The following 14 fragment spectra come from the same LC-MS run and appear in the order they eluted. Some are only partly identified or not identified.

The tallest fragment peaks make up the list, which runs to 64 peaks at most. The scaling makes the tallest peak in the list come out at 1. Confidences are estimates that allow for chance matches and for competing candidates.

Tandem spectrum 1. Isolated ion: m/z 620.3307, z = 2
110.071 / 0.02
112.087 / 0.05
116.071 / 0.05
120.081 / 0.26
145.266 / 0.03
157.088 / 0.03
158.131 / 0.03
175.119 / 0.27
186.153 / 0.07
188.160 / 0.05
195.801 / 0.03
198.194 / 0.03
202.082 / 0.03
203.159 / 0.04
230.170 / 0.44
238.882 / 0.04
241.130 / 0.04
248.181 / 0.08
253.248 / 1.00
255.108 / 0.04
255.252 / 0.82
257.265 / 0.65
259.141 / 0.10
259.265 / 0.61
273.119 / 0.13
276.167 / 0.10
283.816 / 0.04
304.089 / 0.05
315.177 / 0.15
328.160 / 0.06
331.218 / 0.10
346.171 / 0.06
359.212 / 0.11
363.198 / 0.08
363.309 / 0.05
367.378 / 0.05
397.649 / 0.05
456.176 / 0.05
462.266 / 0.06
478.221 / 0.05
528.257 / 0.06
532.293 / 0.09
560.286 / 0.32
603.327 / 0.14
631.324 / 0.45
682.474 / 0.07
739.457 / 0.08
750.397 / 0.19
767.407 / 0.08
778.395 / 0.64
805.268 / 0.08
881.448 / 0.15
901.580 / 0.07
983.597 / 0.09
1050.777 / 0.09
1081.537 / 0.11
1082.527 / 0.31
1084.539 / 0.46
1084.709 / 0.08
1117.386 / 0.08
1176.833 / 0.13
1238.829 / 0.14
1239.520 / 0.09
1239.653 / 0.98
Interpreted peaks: precursor = 1239.653, b5 = 778.395, b4 = 631.324, cleaved tag = 230.170, b3 = 560.286, y1 = 175.119, Imm-F = 120.081, a5 = 750.397, y8 = 881.448, a4 = 603.327, internal-NSA = 273.119, b1 = 359.212, a1 = 331.218, y2-NH3 = 259.141, y2 = 276.167, a3 = 532.293, y3 = 363.198, y7 = 767.407, y4 = 462.266, y3-NH3 = 346.171, Imm-R-NH3 = 112.087, internal-NSA-H2O = 255.108
Hits:
#1 [+229.1629]-ENSAFVSTR	very high
Elemental formula: C50[13C]4H87N14[15N]O18 | Monoisotopic mass: 1238.6458 Da | Precursor error: +0.8 ppm | Intensity explained: 44% | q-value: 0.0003 | Observed mass: 1238.647 Da

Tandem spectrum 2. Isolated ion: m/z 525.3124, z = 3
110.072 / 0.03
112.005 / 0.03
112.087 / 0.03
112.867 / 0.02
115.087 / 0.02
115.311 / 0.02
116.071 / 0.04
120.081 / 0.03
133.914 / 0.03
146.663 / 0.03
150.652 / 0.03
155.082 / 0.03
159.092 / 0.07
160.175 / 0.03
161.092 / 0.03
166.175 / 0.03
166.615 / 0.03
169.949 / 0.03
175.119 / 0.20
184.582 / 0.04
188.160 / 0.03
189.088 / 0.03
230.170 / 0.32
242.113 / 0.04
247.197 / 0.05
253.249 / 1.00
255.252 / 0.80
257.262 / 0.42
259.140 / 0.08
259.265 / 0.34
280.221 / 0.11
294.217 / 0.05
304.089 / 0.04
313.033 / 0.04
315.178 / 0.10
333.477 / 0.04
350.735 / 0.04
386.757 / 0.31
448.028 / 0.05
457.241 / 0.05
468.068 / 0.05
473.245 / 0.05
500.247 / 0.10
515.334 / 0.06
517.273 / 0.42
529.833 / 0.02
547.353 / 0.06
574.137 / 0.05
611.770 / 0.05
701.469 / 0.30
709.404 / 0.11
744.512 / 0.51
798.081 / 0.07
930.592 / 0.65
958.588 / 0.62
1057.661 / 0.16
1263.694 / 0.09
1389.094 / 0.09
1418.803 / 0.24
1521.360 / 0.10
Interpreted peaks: a4 = 930.592, b4 = 958.588, a3 = 744.512, y5 = 517.273, cleaved tag = 230.170, b3²⁺ = 386.757, b2 = 701.469, y1 = 175.119, b5 = 1057.661, y5-NH3 = 500.247, y5²⁺ = 259.140, Imm-W = 159.092, b1²⁺ = 294.217, internal-PGS = 242.113, Imm-R-NH3 = 112.087
Hits:
#1 [+229.1629]-K[+229.1629]NAWVPGSTR	moderate
Observed mass: 1572.915 Da

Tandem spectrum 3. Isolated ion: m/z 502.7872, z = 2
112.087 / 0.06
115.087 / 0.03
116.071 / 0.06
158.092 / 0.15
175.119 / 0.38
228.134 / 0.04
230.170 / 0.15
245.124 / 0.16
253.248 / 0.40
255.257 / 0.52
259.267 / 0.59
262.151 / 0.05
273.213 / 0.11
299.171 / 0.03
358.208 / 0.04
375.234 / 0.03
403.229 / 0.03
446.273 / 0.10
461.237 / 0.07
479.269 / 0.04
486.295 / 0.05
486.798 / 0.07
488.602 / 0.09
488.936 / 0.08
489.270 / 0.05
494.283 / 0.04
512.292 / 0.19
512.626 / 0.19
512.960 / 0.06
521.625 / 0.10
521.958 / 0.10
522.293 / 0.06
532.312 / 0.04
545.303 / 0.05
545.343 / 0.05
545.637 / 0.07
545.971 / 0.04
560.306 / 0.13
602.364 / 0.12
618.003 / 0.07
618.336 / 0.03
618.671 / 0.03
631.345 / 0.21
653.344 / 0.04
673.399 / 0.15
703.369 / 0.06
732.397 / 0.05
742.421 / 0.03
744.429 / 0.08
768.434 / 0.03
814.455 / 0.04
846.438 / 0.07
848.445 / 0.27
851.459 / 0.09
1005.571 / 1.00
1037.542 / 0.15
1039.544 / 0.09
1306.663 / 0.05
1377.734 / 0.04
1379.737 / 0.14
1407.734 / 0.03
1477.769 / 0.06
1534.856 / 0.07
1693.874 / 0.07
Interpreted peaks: none made
Hits: no peptide assigned
Observed mass: 1003.560 Da

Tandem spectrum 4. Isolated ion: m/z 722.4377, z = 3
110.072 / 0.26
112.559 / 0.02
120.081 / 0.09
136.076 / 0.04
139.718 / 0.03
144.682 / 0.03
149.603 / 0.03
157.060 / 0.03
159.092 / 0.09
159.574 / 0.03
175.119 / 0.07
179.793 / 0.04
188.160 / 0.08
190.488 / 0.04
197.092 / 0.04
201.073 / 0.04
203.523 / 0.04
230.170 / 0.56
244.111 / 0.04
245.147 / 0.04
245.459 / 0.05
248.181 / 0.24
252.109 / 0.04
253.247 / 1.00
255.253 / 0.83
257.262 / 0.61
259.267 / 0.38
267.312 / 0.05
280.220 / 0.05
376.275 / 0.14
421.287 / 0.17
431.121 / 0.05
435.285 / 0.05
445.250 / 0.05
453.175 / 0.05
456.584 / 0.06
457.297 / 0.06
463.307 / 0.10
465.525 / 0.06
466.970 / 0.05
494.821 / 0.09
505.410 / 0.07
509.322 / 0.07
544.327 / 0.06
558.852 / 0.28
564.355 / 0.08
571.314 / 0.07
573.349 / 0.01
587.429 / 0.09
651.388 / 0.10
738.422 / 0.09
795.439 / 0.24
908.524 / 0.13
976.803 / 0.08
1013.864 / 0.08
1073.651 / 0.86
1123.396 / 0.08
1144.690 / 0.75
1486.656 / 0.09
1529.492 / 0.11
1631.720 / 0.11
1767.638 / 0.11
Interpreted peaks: b7 = 1073.651, b8 = 1144.690, cleaved tag = 230.170, y6 = 795.439, y1 = 376.275, y7 = 908.524, y4 = 651.388, y2 = 463.307, b1 = 587.429, Imm-F = 120.081, y5 = 738.422, y3 = 564.355, b5²⁺ = 435.285
Hits:
#1 [+229.1629]-K[+229.1629]PGGAFGALLGSSTSK[+229.1629]	very high
Elemental formula: C89[13C]12H168N21[15N]3O27 | Monoisotopic mass: 2164.2824 Da | Precursor error: +4.1 ppm | Intensity explained: 35% | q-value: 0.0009 | Organism: Pisum sativum | Observed mass: 2164.291 Da

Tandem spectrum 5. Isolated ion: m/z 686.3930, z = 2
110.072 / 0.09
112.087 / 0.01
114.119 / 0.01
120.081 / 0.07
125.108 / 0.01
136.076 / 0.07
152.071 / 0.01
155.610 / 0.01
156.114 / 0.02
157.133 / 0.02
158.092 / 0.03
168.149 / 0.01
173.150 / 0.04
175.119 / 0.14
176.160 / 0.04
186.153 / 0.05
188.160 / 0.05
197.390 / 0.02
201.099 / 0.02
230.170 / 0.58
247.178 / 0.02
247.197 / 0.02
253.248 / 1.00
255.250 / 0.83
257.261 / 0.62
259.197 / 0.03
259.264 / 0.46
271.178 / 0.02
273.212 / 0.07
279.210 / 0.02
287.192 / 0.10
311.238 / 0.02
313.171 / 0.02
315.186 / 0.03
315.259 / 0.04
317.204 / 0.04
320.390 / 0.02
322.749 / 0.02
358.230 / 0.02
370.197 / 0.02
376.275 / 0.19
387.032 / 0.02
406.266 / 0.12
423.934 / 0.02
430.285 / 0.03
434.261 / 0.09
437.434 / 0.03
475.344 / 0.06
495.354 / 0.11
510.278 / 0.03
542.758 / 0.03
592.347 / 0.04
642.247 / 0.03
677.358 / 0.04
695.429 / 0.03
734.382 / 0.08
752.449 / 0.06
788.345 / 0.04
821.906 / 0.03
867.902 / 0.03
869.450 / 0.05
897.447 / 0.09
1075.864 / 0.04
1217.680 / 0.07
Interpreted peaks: cleaved tag = 230.170, y1 = 376.275, a2 = 406.266, b1 = 287.192, b6 = 897.447, b2 = 434.261, b5 = 734.382, Imm-F = 120.081, Imm-Y = 136.076, y5 = 752.449, y2 = 475.344, a6 = 869.450, b4 = 677.358, a3 = 592.347, y4 = 695.429, a1 = 259.197
Hits:
#1 [+229.1629]-GFWGGYVK[+229.1629]	very high
Elemental formula: C62[13C]8H100N12[15N]2O14 | Monoisotopic mass: 1370.7753 Da | Precursor error: -2.8 ppm | Intensity explained: 28% | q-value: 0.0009 | Organism: Pisum sativum | Observed mass: 1370.771 Da

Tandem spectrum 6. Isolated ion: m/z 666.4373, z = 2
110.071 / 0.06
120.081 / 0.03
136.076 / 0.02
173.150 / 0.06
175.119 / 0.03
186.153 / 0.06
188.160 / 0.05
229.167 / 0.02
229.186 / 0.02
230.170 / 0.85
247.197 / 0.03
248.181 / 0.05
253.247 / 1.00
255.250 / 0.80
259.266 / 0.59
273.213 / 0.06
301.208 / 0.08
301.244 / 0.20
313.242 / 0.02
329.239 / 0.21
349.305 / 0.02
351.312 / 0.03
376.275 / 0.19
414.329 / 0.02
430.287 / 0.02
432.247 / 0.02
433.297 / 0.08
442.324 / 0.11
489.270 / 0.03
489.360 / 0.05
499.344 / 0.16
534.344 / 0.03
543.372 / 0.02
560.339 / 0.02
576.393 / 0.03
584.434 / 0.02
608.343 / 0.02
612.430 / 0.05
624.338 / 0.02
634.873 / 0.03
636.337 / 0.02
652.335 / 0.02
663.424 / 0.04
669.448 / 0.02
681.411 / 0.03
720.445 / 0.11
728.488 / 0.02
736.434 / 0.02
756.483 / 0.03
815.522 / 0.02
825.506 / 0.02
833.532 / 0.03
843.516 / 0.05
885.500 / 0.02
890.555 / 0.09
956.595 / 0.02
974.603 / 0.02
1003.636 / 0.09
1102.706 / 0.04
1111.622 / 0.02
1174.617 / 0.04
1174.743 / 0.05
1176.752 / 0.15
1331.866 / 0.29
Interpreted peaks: cleaved tag = 230.170, precursor = 1331.866, b1 = 329.239, a1 = 301.244, y1 = 376.275, b3 = 499.344, y5 = 720.445, b2 = 442.324, y7 = 890.555, y8 = 1003.636, b4 = 612.430, y2 = 489.360, b7 = 843.516, y4 = 663.424, y3 = 576.393, y6 = 833.532, b6 = 756.483, b5 = 669.448, b7-H2O = 825.506, a4 = 584.434, b8 = 956.595, a2 = 414.329, a6 = 728.488, y6-H2O = 815.522
Hits:
#1 [+229.1629]-VLGIGSSLK[+229.1629]	very high
Elemental formula: C55[13C]8H112N12[15N]2O16 | Monoisotopic mass: 1330.8590 Da | Precursor error: +0.8 ppm | Intensity explained: 42% | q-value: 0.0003 | Observed mass: 1330.860 Da
Probably co-isolated: [+229.1629]-AM[+15.9949]GFFTGK[+229.1629] [z=2] - y2 = 433.297, y3 = 534.344, b4 = 652.335, y4 = 681.411, y6 = 885.500

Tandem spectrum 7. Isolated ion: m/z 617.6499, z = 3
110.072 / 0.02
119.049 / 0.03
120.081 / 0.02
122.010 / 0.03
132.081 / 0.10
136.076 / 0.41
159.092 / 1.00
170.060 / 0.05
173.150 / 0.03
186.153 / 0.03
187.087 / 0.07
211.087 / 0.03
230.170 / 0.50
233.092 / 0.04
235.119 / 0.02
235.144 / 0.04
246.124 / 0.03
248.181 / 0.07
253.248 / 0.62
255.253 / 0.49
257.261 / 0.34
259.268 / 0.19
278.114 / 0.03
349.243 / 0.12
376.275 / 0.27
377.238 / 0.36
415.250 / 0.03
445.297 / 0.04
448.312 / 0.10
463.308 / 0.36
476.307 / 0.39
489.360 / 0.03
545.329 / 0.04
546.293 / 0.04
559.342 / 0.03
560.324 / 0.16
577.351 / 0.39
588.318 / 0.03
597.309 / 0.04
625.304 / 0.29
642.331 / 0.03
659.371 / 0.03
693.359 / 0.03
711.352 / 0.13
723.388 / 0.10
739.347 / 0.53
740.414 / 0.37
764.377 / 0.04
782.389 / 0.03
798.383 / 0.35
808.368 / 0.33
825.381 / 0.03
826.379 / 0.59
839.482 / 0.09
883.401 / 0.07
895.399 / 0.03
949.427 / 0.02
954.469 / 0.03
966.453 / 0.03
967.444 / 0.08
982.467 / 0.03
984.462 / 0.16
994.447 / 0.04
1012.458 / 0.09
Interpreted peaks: Imm-W = 159.092, b5 = 826.379, b4 = 739.347, cleaved tag = 230.170, Imm-Y = 136.076, y3 = 577.351, b2 = 476.307, y4 = 740.414, y2 = 463.308, b1 = 377.238, a5 = 798.383, b5-H2O = 808.368, b3 = 625.304, y1 = 376.275, a6 = 984.462, y3-NH3 = 560.324, a4 = 711.352, a1 = 349.243, a2 = 448.312, y4-NH3 = 723.388, y5 = 839.482, b6 = 1012.458, b6-H2O = 994.447, y2-H2O = 445.297, a3 = 597.309, internal-YN = 278.114, y3-H2O = 559.342, Imm-F = 120.081
Hits:
#1 [+229.1629]-FVC[+45.9877]NSWVYNSK[+229.1629]	high
Observed mass: 1849.928 Da

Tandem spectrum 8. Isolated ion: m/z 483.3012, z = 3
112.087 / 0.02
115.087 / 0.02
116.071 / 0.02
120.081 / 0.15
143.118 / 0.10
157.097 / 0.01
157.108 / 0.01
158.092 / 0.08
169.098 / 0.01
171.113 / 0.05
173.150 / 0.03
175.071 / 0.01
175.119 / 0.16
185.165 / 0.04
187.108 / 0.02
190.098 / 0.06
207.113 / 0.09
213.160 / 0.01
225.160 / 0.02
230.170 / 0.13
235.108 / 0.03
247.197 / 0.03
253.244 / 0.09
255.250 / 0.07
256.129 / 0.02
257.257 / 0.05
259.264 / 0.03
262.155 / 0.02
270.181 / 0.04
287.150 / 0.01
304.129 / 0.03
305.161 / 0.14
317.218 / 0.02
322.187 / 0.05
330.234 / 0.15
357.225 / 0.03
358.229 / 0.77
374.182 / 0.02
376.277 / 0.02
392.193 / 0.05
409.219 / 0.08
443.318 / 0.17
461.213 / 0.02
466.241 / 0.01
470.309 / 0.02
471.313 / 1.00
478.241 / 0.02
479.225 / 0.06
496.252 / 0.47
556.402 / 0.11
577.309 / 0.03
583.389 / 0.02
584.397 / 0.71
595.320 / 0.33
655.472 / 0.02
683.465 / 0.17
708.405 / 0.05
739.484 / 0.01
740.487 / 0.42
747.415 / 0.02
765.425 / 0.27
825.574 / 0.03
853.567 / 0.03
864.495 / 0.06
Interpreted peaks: b2 = 471.313, b1 = 358.229, b3 = 584.397, y4 = 496.252, b5 = 740.487, y5 = 595.320, y7 = 765.425, b4 = 683.465, a2 = 443.318, y1 = 175.119, a1 = 330.234, Imm-F = 120.081, y2-NH3 = 305.161, cleaved tag = 230.170, a3 = 556.402, internal-GL-CO = 143.118, internal-SF-CO = 207.113, y3 = 409.219, y1-NH3 = 158.092, y8 = 864.495, y4-NH3 = 479.225, y3-NH3 = 392.193, internal-GL = 171.113, y6 = 708.405, y2 = 322.187, internal-LVG = 270.181, internal-LV-CO = 185.165, internal-SF = 235.108, y5-H2O = 577.309, b6 = 853.567, a6 = 825.574, a4 = 655.472, y4-H2O = 478.241, internal-VS = 187.108, y7-H2O = 747.415, Imm-R-NH3 = 112.087, internal-SS = 175.071, internal-VS-H2O = 169.098, y1-H2O = 157.108, internal-LV = 213.160, internal-VG = 157.097
Hits:
#1 [+229.1629]-QLLVGLVSSFR	very high
Elemental formula: C64[13C]4H115N16[15N]O17 | Monoisotopic mass: 1446.8761 Da | Precursor error: +3.9 ppm | Intensity explained: 90% | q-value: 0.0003 | Observed mass: 1446.882 Da

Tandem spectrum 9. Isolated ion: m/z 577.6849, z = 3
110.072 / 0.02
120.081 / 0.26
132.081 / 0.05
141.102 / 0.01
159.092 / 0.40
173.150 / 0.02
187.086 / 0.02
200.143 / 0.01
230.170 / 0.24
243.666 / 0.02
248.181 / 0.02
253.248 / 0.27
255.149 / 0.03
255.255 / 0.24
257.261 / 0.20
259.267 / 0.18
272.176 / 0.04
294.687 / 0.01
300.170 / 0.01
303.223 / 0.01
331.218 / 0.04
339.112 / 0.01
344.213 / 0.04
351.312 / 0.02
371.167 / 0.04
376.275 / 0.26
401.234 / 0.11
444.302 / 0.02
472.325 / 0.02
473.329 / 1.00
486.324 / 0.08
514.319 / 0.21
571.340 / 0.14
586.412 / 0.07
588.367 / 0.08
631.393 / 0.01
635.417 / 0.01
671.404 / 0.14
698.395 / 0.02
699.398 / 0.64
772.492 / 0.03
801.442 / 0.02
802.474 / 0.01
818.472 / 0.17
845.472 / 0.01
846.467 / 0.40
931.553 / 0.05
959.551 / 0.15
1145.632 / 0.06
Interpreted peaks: y2 = 473.329, b5 = 699.398, Imm-W = 159.092, b6 = 846.467, y1 = 376.275, Imm-F = 120.081, cleaved tag = 230.170, b3 = 514.319, a6 = 818.472, b7 = 959.551, b4 = 571.340, a5 = 671.404, b2 = 401.234, a3 = 486.324, y3 = 586.412, b8 = 1145.632, a7 = 931.553, b1 = 344.213, internal-LW-CO = 272.176, y4 = 772.492, internal-LW = 300.170
Hits:
#1 [+229.1629]-NGIGQFLWLPK[+229.1629]	very high
Elemental formula: C78[13C]8H133N17[15N]2O18 | Monoisotopic mass: 1730.0285 Da | Precursor error: +2.5 ppm | Intensity explained: 76% | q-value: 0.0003 | Organism: Pisum sativum | Observed mass: 1730.033 Da

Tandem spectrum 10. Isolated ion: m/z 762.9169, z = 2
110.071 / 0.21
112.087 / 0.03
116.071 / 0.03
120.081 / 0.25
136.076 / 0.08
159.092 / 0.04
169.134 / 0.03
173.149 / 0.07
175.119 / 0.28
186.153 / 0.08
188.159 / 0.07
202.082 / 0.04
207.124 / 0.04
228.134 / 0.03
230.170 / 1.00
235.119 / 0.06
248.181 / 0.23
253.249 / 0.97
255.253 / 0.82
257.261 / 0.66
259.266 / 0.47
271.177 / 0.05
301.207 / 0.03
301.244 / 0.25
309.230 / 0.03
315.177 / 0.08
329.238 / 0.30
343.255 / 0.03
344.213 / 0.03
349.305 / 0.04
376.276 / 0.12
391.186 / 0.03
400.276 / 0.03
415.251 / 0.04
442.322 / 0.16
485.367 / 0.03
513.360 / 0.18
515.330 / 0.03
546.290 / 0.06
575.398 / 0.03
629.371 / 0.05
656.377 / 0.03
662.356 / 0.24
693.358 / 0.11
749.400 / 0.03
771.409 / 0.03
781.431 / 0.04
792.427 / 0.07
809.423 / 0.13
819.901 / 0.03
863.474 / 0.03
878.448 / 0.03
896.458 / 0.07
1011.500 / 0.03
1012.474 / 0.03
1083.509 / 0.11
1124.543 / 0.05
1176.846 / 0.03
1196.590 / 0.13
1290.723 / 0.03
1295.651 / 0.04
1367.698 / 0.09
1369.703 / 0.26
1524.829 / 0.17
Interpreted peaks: cleaved tag = 230.170, b1 = 329.238, y1 = 175.119, a1 = 301.244, Imm-F = 120.081, b4 = 662.356, b3 = 513.360, precursor = 1524.829, b2 = 442.322, y10 = 1196.590, b5 = 809.423, y9 = 1083.509, b6 = 896.458, y5 = 629.371, b8 = 1124.543, y2-NH3 = 271.177, a5 = 781.431, y4 = 515.330, Imm-R-NH3 = 112.087, b6-H2O = 878.448, y7 = 863.474, y8 = 1012.474, a3 = 485.367
Hits:
#1 [+229.1629]-VLAC[+45.9877]FSNNLLR	high
Observed mass: 1523.819 Da

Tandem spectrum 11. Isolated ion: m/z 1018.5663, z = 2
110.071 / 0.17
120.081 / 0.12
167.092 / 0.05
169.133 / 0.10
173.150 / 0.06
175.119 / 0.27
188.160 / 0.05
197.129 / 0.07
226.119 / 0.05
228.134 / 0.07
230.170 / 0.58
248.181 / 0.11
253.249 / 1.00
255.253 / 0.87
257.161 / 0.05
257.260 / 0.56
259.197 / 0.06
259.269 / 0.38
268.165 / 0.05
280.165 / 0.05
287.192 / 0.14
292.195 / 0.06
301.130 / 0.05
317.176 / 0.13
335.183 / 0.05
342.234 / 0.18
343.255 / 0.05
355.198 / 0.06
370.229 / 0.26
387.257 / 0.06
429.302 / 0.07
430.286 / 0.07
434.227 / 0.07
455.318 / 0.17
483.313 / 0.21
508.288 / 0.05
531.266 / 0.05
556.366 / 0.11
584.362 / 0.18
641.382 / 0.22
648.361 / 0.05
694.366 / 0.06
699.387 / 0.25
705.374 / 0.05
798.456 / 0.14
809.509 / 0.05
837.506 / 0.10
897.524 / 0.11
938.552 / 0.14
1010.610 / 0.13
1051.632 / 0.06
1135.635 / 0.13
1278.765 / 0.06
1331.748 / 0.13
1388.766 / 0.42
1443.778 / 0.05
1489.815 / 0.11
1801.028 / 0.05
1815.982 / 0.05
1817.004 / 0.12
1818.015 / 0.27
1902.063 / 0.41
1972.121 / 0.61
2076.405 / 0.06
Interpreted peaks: cleaved tag = 230.170, y12 = 1388.766, y1 = 175.119, b2-CH4SO = 370.229, b5-CH4SO = 641.382, b3-CH4SO = 483.313, b4-CH4SO = 584.362, b1 = 287.192, b8-CH4SO = 938.552, y11 = 1331.748, y9 = 1135.635, Imm-F = 120.081, y13 = 1489.815, b7-CH4SO = 837.506, b2 = 434.227, b9-CH4SO = 1051.632, y5 = 694.366, b11-CH4SO = 1278.765, a1 = 259.197, y2-NH3 = 257.161, y4 = 508.288, b5 = 705.374, b4 = 648.361
Hits:
#1 [+229.1629]-GM[+15.9949]LTGPVTILNWSFVR	very high
Elemental formula: C91[13C]4H151N22[15N]O24S | Monoisotopic mass: 2035.1128 Da | Precursor error: +2.6 ppm | Intensity explained: 33% | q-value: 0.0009 | Observed mass: 2035.118 Da

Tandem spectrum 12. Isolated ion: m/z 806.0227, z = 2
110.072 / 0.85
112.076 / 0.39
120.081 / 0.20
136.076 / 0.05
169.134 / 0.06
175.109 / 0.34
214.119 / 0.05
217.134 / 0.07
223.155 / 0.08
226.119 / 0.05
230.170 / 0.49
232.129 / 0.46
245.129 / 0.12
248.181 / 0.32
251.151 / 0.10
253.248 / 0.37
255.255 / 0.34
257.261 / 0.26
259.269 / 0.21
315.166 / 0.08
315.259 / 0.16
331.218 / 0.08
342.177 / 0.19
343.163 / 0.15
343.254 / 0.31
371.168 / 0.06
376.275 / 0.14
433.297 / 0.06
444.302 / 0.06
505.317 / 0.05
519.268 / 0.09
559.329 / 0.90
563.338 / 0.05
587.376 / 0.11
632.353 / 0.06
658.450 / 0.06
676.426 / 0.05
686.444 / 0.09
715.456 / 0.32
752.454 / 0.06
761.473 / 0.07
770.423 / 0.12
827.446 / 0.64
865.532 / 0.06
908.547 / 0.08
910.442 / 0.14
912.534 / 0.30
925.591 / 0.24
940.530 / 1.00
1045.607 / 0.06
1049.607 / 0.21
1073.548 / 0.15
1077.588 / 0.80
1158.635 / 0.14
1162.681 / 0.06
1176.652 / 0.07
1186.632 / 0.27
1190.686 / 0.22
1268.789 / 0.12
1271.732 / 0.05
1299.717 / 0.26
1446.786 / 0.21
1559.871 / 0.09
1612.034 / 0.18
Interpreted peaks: cleaved tag = 230.170, y4 = 715.456, b1 = 343.254, y6 = 925.591, Imm-F = 120.081, a1 = 315.259, y1 = 376.275, y9 = 1268.789, b3 = 587.376, b4 = 686.444, a4 = 658.450, y2 = 505.317
Hits:
#1 [+229.1629]-LPFVPLPLEK[+229.1629]	high
Elemental formula: C74[13C]8H133N13[15N]2O17 | Monoisotopic mass: 1610.0213 Da | Precursor error: +5.9 ppm | Intensity explained: 17% | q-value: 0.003 | Organism: Pisum sativum | Observed mass: 1610.031 Da

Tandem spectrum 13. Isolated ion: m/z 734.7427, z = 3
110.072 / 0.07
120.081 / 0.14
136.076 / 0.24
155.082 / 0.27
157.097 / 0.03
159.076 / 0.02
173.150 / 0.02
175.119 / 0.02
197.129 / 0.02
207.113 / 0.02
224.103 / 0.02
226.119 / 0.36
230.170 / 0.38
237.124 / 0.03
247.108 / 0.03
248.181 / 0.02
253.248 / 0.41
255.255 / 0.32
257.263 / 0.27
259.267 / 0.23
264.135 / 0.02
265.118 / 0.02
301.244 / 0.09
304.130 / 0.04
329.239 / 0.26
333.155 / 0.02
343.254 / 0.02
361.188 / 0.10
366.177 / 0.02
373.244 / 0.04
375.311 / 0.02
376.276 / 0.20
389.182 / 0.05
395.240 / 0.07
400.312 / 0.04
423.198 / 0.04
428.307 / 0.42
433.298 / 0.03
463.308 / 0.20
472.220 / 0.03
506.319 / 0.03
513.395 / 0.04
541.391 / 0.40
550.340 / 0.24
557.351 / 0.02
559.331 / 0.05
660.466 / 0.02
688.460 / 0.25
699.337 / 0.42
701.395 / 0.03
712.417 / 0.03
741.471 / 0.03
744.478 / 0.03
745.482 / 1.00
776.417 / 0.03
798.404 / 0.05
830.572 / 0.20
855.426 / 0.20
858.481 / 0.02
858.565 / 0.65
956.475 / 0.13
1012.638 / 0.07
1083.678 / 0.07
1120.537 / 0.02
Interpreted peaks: b5 = 745.482, b6 = 858.565, b2 = 428.307, y4 = 699.337, b3 = 541.391, cleaved tag = 230.170, internal-PGA = 226.119, internal-PG = 155.082, b1 = 329.239, b4 = 688.460, y3 = 550.340, Imm-Y = 136.076, y2 = 463.308, y1 = 376.276, a6 = 830.572, y6 = 855.426, Imm-F = 120.081, y7 = 956.475, a1 = 301.244, b8 = 1012.638, b9 = 1083.678, y5 = 798.404, internal-PGAY = 389.182, a3 = 513.395, a2 = 400.312, internal-GV = 157.097, internal-YT-H2O = 247.108, internal-YT-CO = 237.124, internal-TG = 159.076, a4 = 660.466, internal-YT = 265.118
Hits:
#1 [+229.1629]-VVIFGLPGAYTGVC[+45.9877]SSK[+229.1629]	high
Observed mass: 2201.206 Da

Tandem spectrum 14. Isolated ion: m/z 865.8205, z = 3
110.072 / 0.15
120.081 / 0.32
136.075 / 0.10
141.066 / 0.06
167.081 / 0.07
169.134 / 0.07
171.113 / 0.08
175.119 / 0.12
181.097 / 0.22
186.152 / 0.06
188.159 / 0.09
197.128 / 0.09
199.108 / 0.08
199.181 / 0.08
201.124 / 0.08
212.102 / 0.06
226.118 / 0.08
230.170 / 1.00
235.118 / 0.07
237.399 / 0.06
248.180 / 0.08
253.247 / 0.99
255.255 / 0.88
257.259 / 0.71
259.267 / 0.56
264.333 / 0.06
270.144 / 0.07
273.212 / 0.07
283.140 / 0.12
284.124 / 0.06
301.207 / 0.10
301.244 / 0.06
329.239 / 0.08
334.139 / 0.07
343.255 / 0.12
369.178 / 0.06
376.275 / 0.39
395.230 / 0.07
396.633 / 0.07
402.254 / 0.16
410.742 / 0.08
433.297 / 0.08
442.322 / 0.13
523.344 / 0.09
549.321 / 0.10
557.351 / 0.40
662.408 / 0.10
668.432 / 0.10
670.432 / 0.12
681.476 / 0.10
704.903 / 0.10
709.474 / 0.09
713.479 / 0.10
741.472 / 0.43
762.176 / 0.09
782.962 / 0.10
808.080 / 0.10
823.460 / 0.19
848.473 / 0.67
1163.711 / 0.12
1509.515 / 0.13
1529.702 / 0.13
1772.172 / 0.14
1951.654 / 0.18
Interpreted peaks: none made
Hits: no peptide assigned
Observed mass: 2594.440 Da

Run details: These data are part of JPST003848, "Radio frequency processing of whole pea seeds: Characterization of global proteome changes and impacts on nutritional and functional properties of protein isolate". The sample derives from Lathyrus oleraceus subsp. oleraceus. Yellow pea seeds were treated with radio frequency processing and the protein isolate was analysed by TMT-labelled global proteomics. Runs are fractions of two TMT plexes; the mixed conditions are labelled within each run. Sample details: material: seed protein isolate. Protein cleavage by trypsin. Instrument of acquisition: Q Exactive.